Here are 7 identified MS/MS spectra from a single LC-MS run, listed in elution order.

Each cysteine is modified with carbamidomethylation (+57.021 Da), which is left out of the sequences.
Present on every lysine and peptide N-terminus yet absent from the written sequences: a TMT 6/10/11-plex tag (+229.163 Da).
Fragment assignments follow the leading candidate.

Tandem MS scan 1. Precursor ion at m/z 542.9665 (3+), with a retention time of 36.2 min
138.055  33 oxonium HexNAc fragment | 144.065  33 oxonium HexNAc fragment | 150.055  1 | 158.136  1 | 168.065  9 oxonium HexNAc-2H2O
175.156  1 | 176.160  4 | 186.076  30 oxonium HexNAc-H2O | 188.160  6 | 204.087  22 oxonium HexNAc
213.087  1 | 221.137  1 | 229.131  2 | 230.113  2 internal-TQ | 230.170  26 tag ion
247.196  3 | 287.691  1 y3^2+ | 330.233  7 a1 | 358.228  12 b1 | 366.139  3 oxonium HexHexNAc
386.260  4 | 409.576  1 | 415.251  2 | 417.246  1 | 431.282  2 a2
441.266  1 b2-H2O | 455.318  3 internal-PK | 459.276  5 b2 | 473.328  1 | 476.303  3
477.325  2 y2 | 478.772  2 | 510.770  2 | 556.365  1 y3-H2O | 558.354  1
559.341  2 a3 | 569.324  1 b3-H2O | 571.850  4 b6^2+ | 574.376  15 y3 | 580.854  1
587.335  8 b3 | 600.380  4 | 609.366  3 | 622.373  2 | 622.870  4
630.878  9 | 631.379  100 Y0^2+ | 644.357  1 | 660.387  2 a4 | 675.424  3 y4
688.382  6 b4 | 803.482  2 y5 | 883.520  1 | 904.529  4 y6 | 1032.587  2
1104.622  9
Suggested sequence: QTQTPKT, carrying O-linked sugar of composition HexNAc1Hex1 (+365.132 Da) at an undetermined site (0.90)

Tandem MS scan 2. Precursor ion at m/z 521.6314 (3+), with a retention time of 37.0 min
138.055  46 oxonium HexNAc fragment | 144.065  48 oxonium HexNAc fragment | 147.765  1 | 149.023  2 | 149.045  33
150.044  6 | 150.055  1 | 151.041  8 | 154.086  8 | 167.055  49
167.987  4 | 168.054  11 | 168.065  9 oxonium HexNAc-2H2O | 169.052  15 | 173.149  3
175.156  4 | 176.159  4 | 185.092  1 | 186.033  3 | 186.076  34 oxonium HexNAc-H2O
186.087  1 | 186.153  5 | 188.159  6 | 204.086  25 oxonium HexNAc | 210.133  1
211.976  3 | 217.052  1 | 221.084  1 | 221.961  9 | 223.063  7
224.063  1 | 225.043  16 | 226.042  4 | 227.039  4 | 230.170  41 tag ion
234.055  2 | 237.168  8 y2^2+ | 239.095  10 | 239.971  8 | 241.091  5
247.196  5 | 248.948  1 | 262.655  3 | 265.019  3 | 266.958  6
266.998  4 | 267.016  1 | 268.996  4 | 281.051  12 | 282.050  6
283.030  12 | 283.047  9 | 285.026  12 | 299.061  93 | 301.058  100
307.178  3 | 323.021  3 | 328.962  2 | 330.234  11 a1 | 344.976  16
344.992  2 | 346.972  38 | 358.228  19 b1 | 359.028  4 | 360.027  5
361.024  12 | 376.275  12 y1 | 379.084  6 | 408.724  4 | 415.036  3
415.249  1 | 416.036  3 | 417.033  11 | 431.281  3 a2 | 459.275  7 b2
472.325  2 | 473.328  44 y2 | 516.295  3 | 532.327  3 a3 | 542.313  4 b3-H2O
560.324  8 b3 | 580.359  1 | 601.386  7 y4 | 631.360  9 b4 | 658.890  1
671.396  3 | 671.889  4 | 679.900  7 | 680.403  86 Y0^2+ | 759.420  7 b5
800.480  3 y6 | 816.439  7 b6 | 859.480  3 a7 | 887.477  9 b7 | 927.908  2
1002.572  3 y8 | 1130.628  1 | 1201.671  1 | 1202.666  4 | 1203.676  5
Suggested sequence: QTTAQGAPK plus O-linked sugar of composition HexNAc1 (+203.079 Da), site not determined (0.90)

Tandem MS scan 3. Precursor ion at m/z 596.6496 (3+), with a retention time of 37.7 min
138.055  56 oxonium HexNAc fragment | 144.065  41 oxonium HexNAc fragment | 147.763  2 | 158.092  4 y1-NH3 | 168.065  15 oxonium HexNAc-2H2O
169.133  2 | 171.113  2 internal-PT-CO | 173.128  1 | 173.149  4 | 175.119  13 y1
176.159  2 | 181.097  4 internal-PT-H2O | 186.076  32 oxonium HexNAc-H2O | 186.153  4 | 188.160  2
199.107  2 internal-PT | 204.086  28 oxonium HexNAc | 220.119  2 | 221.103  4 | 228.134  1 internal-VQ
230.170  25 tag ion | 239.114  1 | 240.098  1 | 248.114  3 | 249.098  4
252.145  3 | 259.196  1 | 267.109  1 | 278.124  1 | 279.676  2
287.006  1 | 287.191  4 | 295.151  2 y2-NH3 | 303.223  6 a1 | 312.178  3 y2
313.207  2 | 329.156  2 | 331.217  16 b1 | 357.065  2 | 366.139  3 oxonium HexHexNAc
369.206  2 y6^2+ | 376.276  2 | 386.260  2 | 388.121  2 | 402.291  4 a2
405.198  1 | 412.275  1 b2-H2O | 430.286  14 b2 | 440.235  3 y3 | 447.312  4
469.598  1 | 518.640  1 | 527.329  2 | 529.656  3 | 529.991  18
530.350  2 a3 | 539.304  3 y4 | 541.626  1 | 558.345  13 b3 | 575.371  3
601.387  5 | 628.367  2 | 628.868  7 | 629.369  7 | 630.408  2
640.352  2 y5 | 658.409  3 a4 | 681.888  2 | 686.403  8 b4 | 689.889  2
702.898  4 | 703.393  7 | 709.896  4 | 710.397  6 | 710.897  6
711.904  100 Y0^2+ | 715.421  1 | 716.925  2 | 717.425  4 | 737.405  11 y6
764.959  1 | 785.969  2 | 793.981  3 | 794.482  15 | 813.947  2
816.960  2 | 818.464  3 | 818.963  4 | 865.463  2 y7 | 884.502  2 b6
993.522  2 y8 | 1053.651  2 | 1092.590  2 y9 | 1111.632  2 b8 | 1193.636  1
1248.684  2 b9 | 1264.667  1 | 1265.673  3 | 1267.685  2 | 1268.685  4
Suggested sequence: TVQQPTVQHR and O-linked sugar of composition HexNAc1Hex1 (+365.132 Da), position not fixed by the fragments (0.90)

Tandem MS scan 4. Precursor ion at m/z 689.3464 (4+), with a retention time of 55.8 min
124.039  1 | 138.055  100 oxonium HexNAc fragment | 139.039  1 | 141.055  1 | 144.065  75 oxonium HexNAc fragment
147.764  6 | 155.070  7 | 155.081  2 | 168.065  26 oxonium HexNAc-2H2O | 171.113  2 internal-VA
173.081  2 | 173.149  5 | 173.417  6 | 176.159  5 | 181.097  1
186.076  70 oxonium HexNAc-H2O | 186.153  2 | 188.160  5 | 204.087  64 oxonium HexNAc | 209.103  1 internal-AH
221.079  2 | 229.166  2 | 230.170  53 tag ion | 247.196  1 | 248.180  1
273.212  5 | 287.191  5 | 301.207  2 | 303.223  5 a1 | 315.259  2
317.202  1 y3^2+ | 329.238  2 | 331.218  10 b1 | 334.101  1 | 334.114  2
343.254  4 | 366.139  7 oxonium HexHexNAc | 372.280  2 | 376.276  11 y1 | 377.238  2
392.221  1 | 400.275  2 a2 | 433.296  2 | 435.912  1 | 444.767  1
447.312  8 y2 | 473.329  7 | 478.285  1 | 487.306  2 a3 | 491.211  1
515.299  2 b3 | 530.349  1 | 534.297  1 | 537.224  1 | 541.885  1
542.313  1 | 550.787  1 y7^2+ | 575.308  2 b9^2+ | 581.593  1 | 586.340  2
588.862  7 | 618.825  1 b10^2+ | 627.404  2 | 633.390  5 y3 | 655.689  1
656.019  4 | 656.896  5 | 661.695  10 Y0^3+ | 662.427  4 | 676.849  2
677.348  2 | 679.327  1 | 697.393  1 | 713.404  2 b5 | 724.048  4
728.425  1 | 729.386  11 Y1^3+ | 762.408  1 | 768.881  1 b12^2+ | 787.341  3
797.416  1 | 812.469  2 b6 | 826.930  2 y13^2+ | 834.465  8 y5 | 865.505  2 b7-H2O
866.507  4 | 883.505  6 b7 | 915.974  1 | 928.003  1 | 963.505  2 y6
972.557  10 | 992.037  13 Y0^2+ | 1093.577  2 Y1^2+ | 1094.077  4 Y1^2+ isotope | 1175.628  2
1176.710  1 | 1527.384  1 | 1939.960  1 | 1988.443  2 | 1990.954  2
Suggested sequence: TPSPTVAHESNWAK and O-linked sugar of composition HexNAc3Hex1 (+771.291 Da), position not fixed by the fragments (0.90)

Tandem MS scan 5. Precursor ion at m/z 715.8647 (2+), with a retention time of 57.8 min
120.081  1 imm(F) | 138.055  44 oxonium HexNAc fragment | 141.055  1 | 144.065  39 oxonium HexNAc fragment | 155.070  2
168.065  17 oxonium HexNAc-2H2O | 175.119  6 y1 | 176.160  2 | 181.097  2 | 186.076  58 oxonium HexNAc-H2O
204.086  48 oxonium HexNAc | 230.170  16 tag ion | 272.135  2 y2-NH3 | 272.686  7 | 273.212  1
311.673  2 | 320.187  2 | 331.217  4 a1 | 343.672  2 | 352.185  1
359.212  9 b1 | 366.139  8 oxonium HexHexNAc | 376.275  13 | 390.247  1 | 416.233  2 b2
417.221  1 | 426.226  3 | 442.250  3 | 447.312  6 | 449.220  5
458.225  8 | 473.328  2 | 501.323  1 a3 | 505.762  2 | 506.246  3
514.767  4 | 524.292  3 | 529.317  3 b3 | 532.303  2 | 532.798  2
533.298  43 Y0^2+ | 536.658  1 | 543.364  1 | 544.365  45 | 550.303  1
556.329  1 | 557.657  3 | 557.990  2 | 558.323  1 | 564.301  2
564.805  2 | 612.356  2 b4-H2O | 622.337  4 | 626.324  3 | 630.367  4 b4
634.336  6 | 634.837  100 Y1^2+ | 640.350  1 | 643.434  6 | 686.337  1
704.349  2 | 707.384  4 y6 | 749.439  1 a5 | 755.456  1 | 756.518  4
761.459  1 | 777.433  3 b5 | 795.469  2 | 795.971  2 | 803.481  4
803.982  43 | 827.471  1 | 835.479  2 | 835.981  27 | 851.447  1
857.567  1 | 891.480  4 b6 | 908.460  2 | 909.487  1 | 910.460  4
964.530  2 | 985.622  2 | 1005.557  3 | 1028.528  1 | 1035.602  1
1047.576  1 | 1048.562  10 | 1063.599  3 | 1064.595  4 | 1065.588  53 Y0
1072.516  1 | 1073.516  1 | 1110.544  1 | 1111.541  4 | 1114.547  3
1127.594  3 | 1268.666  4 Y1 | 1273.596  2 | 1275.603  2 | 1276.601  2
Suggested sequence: EGLT[Glycan:O-HexNAc1Hex1]FNR (0.90)
Calculated monoisotopic mass: 1429.7139 Da | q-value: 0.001 | Source protein: GDP-fucose protein O-fucosyltransferase 3 (FUT10, Q6P4F1) | Protein's organism: Homo sapiens

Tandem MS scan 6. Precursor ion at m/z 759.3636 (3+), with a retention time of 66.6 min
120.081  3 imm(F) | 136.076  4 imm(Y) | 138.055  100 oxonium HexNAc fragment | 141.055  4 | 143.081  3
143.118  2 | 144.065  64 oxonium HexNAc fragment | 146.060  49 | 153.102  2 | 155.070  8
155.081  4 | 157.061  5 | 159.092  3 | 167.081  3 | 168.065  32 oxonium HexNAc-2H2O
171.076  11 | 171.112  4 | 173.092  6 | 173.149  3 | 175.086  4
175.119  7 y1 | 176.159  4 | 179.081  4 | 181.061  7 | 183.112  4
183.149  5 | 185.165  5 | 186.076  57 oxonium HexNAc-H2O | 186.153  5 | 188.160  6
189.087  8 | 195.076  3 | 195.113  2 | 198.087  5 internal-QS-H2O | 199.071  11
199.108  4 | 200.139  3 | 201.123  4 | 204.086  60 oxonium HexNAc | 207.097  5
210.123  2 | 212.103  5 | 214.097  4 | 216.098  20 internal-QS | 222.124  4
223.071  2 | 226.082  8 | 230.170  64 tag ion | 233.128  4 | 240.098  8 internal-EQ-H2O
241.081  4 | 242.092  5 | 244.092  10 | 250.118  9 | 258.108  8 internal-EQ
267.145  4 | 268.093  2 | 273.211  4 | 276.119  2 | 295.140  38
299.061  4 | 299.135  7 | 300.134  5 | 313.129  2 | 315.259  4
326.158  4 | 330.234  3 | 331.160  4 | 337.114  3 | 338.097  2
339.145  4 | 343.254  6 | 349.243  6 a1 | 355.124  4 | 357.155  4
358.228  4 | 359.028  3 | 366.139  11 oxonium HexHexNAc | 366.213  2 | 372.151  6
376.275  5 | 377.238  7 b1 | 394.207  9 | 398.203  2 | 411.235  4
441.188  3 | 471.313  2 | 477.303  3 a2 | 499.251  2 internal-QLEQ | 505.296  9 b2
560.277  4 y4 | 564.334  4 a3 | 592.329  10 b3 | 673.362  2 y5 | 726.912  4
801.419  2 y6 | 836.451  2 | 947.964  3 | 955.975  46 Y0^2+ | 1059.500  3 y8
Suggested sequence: FQS[Glycan:O-HexNAc1Hex1]PYEEQLEQQR (0.90)
Calculated monoisotopic mass: 2275.0695 Da | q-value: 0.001 | Source protein: Golgi integral membrane protein 4 (GOLIM4, O00461) | Protein's organism: Homo sapiens

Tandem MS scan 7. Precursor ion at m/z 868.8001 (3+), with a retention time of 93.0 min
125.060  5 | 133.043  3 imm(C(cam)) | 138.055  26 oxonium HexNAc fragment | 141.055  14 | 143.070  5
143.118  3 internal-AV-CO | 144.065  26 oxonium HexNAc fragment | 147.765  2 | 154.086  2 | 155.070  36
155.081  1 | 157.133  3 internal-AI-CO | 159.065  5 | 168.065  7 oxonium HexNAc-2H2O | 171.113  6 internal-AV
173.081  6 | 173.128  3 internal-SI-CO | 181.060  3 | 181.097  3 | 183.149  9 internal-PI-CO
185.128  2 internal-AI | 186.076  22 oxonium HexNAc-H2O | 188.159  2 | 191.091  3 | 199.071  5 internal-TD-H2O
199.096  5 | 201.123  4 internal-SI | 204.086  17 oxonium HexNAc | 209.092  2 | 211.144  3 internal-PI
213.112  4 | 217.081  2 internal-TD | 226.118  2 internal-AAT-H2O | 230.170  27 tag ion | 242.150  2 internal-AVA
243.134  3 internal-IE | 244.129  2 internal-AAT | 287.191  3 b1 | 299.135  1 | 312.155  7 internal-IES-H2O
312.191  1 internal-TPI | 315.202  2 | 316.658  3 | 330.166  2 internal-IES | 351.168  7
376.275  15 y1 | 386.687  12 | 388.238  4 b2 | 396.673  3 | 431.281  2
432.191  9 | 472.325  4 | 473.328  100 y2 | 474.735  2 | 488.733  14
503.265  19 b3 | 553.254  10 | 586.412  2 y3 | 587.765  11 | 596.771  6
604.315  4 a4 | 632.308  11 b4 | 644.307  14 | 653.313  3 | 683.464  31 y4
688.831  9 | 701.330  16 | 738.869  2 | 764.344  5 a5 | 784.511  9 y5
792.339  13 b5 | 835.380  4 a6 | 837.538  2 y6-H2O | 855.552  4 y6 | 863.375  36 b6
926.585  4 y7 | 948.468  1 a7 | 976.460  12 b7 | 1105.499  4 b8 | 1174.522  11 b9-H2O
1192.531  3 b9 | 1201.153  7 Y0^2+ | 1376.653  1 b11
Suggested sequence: GTDECAIESIAVAATPIPK with O-linked sugar of composition HexNAc1 (+203.079 Da) (unlocalised) (0.90)

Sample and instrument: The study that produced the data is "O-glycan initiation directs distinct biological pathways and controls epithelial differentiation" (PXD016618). The sample was sourced from Homo sapiens. The study asks which biological pathways depend on each of the three main O-glycan initiating enzymes (GalNAc-T1, T2, T3) in keratinocytes. Isogenic HaCaT knockout lines were compared with wild type using transcriptomics, phosphoproteomics and differential O-glycoproteomics. These runs are high pH fractions of one TMT10plex-labelled mix of wild type and knockout clones, enriched for O-glycopeptides by Jacalin lectin. Reduction, alkylation, tryptic digestion, neuraminidase desialylation, TMT10plex labelling of wild type and GALNT1/2/3 knockout clones, Jacalin lectin weak affinity enrichment, high pH fractionation; nanoLC on Orbitrap Fusion with HCD/ETD fragmentation. Conditions of this sample: run type: fraction series; strain: HaCaT; material: keratinocyte cell line; extract: Jacalin lectin enriched desialylated O-glycopeptides; method: TMT10plex, Orbitrap Fusion, HCD/ETD; mixed conditions: wild type, GALNT1 knockout, GALNT2 knockout, GALNT3 knockout (three clones each); fraction: high pH fraction 4. The digesting enzyme was trypsin.